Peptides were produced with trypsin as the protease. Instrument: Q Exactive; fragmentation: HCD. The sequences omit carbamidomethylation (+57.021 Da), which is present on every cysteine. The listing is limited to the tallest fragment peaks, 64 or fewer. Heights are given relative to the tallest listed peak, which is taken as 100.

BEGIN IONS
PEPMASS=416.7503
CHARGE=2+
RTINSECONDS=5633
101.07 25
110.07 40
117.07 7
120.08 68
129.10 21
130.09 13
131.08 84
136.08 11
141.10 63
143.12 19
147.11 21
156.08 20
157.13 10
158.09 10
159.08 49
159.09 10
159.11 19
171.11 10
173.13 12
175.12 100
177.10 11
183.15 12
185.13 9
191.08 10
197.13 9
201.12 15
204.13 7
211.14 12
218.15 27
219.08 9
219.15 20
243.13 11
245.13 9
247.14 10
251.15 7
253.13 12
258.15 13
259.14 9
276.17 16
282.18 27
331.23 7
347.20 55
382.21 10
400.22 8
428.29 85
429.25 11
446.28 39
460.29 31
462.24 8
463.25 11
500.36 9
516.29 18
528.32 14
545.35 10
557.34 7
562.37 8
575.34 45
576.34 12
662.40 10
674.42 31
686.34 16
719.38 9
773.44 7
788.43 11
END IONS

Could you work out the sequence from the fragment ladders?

The uncharged mass of the precursor at m/z 416.7503 (2+) is 831.486 Da.

The y ladder begins at 19.018 (water plus a proton) and is read from the C-terminus:
y1 147.11: +128.09 = K
y2 218.15: +71.04 = A
y3 331.23: +113.08 = L/I
y4 428.29: +97.06 = P
y6 674.42: +246.13 = perhaps F + V (order unknown)
Delta (MH+ - last y): 158.07 = perhaps A + S, or G + T (order unknown)

For the b series, read from the N-terminus and start from a proton (1.007):
b2 159.08: +158.07 = perhaps A + S, or G + T (order unknown)
b3 258.15: +99.07 = V

Joining the ladders at b 258.15 and y 428.29: 147.06 = F

The steps fix <158.07>VFPLAK, where a mass stands for residues that they leave open. Mass does not tell L from I, so L stands for either.

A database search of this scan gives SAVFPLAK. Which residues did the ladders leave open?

SA weighs 158.069, for the gap of 158.07.
Total: 831.485 Da calculated, 831.486 Da from the precursor.

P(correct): 0.99
Ion assignments: y4 = 428.29 | a2 = 131.08 | imm(F) = 120.08 | b2 = 159.08 | y6 = 674.42 | int PLA = 282.18 | y2 = 218.15 | y1-18 = 129.10 | y1 = 147.11 | y2-17 = 201.12 | b3 = 258.15 | y1-17 = 130.09 | int FPLA = 429.25 | y3 = 331.23